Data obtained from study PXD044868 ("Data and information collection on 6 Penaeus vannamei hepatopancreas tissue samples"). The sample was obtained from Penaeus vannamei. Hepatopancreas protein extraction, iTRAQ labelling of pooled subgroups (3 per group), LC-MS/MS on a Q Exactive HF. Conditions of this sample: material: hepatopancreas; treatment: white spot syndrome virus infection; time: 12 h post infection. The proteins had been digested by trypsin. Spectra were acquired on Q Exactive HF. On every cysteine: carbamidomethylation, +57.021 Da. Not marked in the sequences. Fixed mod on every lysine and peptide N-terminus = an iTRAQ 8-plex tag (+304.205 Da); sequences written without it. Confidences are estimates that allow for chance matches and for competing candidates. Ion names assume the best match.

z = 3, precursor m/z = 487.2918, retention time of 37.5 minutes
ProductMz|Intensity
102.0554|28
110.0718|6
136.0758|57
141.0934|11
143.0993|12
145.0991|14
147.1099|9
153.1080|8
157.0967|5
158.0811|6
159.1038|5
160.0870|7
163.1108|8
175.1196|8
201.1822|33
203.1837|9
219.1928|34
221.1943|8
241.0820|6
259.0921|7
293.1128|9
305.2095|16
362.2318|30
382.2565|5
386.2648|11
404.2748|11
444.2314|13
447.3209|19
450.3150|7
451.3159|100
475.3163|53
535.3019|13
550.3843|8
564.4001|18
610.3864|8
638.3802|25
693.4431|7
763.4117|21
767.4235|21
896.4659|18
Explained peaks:
- 102.0554: immonium E
- 136.0758: immonium Y
- 241.0820: internal EE-H2O
- 259.0921: internal EE
- 293.1128: internal YE
- 305.2095: whole tag
- 362.2318: b1
- 447.3209: a2
- 451.3159: y1
- 475.3163: b2
- 564.4001: y2
- 610.3864: a3
- 638.3802: b3
- 693.4431: y3
- 767.4235: b4
- 896.4659: b5
Candidate peptides:
1. GLYEELK 0.99
Modified residues: only the fixed ones
Molecular formula: C53[13C]14H110N14[15N]2O19
Error: -0.5 ppm
Intensity explained: 61%
Protein's organism: Penaeus vannamei
Measured neutral mass: 1458.854 Da
Order taken from the database: none